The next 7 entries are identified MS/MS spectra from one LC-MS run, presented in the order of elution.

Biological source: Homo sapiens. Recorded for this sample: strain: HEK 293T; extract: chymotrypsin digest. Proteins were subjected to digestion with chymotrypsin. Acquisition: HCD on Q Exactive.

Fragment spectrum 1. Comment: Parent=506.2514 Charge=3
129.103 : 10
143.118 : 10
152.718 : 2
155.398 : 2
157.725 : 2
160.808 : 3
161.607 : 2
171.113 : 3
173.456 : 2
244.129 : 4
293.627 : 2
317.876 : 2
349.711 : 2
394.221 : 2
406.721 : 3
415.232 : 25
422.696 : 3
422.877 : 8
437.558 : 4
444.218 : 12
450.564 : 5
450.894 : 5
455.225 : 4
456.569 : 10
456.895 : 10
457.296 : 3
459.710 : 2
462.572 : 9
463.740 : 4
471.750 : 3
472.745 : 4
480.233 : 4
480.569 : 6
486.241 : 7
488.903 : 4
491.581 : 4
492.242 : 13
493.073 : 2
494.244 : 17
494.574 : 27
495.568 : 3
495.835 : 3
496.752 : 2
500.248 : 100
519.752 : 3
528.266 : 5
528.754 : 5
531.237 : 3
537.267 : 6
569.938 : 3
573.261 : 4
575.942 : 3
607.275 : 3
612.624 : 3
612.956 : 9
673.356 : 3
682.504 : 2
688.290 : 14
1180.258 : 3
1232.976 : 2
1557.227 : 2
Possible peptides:
  RTADEDRGPRRGM	90%
From protein: Eukaryotic translation initiation factor 3 subunit A (EIF3A, Q14152); Specificity: one end was not made by the enzyme
Identified fragments: p-H2O^3+ = 500.248, y7^2+ = 415.232, b6 = 688.290, b4 = 444.218, y9^2+ = 537.267, y9-H2O^2+ = 528.266, y9-NH3^2+ = 528.754, y8^2+ = 472.745, y8-H2O^2+ = 463.740, b5 = 573.261, y7-NH3^2+ = 406.721, y6 = 673.356, b7^2+ = 422.696

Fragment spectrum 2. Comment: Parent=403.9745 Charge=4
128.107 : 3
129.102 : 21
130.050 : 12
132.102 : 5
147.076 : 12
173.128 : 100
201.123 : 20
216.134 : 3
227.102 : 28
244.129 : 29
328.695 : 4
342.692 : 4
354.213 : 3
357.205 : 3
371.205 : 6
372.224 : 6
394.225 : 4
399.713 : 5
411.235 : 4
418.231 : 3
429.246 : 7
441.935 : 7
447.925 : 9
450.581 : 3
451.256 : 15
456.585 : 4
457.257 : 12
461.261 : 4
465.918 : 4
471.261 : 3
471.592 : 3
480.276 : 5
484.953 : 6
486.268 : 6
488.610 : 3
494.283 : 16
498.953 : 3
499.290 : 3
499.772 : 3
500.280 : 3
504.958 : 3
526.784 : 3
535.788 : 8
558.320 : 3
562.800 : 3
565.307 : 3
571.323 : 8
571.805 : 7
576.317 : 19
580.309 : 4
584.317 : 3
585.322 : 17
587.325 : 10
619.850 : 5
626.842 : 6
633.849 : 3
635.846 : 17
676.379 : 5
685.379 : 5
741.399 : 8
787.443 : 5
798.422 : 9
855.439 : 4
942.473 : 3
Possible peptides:
  SISGKRSAPGGGSKVPQ	99%
From protein: Nucleophosmin (NPM1, P06748); Specificity: one end was not made by the enzyme
Identified fragments: a2 = 173.128, y2 = 244.129, y2-NH3 = 227.102, b2 = 201.123, b14^2+ = 635.846, y1-NH3 = 130.050, b15^3+ = 457.257, y1 = 147.076, internal GSKV = 372.224, b14-H2O^2+ = 626.842, b15^2+ = 685.379, b15-H2O^2+ = 676.379, b8 = 787.443, p-NH3^4+ = 399.713, b8^2+ = 394.225, y15^3+ = 471.592, b11^2+ = 499.772, internal SK = 216.134, y5 = 558.320, b10^2+ = 471.261

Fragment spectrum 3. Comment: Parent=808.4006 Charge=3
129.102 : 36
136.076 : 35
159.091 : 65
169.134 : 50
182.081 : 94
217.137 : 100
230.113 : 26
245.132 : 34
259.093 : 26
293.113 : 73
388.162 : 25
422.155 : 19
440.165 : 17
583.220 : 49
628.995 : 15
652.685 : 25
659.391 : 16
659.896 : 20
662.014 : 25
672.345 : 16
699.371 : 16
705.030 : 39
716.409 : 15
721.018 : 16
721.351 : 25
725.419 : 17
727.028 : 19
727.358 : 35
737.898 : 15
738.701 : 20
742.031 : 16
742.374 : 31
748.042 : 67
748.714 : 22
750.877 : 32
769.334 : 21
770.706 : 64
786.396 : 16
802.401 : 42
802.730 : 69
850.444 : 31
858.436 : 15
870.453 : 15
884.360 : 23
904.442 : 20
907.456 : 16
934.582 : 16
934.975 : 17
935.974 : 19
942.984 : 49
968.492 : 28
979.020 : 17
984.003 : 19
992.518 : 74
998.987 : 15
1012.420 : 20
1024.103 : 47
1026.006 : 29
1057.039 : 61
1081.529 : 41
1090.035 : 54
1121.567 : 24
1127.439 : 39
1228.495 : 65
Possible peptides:
  IMQDKLEKERNDAKNAVEEY	99%
Specificity: one end was not made by the enzyme
Identified fragments: a2 = 217.137, y1 = 182.081, b17^2+ = 992.518, y2-H2O = 293.113, p-NH3^3+ = 802.730, y19^3+ = 770.706, b18^2+ = 1057.039, y18^2+ = 1090.035, b16^2+ = 942.984, p-H2O^3+ = 802.401, y18-NH3^2+ = 1081.529, imm Y = 136.076, y18^3+ isotope = 727.358, b2 = 245.132, b12^2+ = 750.877, b14^2+ = 850.444, y17^2+ = 1026.006, y16^2+ = 968.492, internal EE = 259.093, b19^2+ = 1121.567, y15^2+ = 904.442, y18^3+ = 727.028, b17-NH3^2+ = 984.003, y3-H2O = 422.155, y3 = 440.165, b13^2+ = 786.396, b7 = 858.436

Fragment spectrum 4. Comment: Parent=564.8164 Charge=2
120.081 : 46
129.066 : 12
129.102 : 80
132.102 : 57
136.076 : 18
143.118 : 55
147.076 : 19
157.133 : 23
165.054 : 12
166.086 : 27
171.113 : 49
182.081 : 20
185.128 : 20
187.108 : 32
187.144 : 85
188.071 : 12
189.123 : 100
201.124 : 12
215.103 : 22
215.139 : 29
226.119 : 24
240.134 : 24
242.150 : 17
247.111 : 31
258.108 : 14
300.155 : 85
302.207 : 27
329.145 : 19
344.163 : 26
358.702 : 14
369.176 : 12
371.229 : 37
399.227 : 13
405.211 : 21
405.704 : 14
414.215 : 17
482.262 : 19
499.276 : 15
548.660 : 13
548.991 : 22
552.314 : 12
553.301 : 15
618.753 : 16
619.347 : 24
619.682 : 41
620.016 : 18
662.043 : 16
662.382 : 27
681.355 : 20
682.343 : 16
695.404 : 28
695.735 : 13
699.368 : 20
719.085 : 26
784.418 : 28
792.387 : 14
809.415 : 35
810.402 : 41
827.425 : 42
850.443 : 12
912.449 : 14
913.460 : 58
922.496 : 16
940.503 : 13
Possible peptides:
  QKELAEQLGL	90%
From protein: Eukaryotic translation initiation factor 3 subunit G (EIF3G, O75821); Specificity: one end was not made by the enzyme
Identified fragments: y2 = 189.123, y1 = 132.102, y2-H2O = 171.113, b7 = 827.425, b7-NH3 = 810.402, internal KEL = 371.229, b7-H2O = 809.415, y3 = 302.207, b2-NH3 = 240.134, b7-H2O^2+ = 405.211, b6 = 699.368, b6-H2O = 681.355, internal AEQ = 329.145, b4-NH3 = 482.262, b7^2+ = 414.215, b8-H2O = 922.496, b6-NH3 = 682.343, b5-NH3 = 553.301, b7-NH3^2+ = 405.704, b8 = 940.503, b3-NH3 = 369.176, b5-H2O = 552.314

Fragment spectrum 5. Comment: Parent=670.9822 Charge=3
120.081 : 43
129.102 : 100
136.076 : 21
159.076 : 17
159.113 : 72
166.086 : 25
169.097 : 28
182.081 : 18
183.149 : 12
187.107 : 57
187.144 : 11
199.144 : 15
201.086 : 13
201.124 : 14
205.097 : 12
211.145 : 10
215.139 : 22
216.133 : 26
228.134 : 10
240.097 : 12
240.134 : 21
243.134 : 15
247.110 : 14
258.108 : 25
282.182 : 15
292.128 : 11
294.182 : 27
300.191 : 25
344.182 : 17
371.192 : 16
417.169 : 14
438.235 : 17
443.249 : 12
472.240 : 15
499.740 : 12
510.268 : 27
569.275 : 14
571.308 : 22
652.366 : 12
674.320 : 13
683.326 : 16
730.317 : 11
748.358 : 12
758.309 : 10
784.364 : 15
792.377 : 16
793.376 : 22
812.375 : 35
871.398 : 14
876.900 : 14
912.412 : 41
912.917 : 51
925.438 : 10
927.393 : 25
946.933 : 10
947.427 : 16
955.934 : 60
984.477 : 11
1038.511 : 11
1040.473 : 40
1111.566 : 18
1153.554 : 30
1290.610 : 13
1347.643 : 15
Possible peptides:
  VSAEEFGHLLDENMGSKF selected as M+1	99%
From protein: CCAAT/enhancer-binding protein zeta (CEBPZ, Q03701)
Identified fragments: a2 = 159.113, y17^2+ = 955.934, b2 = 187.107, y16^2+ isotope = 912.917, imm F = 120.081, y16^2+ = 912.412, y9 = 1040.473, y7 = 812.375, y10 = 1153.554, b2-H2O = 169.097, y2 = 294.182, internal SK = 216.133, y8 = 927.393, y1 = 166.086, b3-H2O = 240.134, y4 = 438.235, internal SA = 159.076, y17-NH3^2+ = 947.427, y6 = 683.326, y12 = 1347.643, y15^2+ = 876.900, y5 = 569.275, internal AE = 201.086, y11 = 1290.610, y12^2+ = 674.320, internal FG = 205.097, y17-H2O^2+ = 946.933

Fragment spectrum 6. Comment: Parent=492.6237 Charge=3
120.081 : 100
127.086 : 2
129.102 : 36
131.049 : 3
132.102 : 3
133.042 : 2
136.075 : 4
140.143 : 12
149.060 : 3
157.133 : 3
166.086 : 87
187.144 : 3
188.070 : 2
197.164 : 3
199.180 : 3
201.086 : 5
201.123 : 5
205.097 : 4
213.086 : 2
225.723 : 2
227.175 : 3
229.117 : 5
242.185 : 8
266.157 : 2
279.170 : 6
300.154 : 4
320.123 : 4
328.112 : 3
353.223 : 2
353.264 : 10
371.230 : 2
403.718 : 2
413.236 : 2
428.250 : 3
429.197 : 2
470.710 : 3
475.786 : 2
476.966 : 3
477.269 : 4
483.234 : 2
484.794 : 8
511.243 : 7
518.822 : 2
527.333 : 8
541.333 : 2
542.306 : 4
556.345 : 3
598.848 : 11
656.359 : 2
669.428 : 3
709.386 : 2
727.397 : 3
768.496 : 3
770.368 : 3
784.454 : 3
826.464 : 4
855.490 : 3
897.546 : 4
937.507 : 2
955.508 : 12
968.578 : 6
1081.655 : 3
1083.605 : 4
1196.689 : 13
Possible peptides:
  IKEGKLVEALDLF selected as M+1	99%
From protein: Pentatricopeptide repeat-containing protein 1, mitochondrial (PTCD1, O75127)
Identified fragments: imm F = 120.081, y1 = 166.086, b11 = 1196.689, b11^2+ = 598.848, b2 = 242.185, b9^2+ = 484.794, b9 = 968.578, y2 = 279.170, internal VE-CO = 201.123, internal EA = 201.086, internal VE = 229.117, b8 = 897.546, internal VEA = 300.154, b5 = 556.345, b4 = 428.250, b7 = 768.496, b6 = 669.428, b10 = 1081.655, b10^2+ = 541.333, b3 = 371.230, internal LVEA = 413.236, b9-H2O^2+ = 475.786, internal EALD = 429.197

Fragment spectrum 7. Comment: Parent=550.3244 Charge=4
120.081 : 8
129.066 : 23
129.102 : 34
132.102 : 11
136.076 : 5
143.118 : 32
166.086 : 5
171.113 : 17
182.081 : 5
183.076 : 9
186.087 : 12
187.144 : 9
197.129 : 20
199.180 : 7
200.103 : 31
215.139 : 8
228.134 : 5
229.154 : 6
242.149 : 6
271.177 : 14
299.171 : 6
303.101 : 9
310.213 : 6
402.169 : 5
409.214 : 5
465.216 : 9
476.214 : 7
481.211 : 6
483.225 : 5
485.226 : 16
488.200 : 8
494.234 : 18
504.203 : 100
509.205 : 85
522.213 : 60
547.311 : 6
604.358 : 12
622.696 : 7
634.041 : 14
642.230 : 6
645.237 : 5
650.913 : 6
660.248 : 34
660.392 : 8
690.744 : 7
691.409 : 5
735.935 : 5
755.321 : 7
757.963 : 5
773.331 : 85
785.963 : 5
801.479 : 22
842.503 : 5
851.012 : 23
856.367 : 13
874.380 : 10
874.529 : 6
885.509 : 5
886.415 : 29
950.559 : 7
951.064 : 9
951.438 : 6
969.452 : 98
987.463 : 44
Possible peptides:
  GAGIAQVSVDKGLKTILKDATL	99%
From protein: Trifunctional enzyme subunit alpha, mitochondrial (HADHA, P40939); Specificity: one end was not made by the enzyme
Identified fragments: b2 = 129.066, y16^2+ = 851.012, y15^2+ = 801.479, a4 = 271.177, y18^3+ = 634.041, b3 = 186.087, y1 = 132.102, y18^2+ isotope = 951.064, y6 = 660.392, y2-H2O = 215.139, y20^3+ = 690.744, y18^2+ = 950.559, b4 = 299.171, y12^2+ = 650.913, y5 = 547.311, y8 = 874.529, y16-NH3^2+ = 842.503, y14^2+ = 757.963